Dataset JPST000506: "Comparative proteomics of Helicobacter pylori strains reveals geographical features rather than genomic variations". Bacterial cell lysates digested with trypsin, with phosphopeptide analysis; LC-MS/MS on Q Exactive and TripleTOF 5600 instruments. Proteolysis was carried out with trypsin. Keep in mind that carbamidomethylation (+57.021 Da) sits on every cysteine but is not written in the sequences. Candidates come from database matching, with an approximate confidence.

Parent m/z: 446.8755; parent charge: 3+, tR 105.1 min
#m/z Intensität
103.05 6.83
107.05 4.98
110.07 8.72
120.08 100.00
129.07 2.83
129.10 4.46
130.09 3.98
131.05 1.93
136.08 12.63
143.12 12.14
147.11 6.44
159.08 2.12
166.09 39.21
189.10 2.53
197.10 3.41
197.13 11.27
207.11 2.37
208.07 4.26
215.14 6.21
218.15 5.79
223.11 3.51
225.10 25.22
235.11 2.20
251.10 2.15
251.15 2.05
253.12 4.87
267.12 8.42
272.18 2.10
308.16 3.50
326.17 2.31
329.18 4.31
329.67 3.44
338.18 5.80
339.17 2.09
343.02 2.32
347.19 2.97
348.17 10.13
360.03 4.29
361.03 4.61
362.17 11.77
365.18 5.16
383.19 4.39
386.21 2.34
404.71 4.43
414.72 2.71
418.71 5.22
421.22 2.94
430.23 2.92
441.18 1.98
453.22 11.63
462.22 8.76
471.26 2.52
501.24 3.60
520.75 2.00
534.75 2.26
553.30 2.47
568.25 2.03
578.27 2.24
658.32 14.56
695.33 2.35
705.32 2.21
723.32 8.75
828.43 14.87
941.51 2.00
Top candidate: SHLM[Oxidation]THISYSF, 99%
Modifications: oxidation on M4 | Formula: C60H87N15O18S | Theoretical neutral mass: 1337.6074 Da | Precursor error: -2.1 ppm | Matched intensity: 58% | Bond coverage: 7 of 10 | Stretches of unproven order: S1-H2, M4-H6
Marked peaks:
110.07	immonium H
120.08	immonium F
136.08	immonium Y
166.09	y1+
197.10	a2+
223.11	internal SY-CO
225.10	b2+
235.11	y2-H2O+
251.10	internal SY
251.15	internal HL
253.12	y2+
338.18	b3+
362.17	b6++
418.71	b7++
421.22	b4-CH4SO+
453.22	b8-H2O++
462.22	b8++
534.75	b9-H2O++
568.25	b5-H2O+
578.27	b10-H2O++
695.33	a6+
705.32	b6-H2O+
723.32	b6+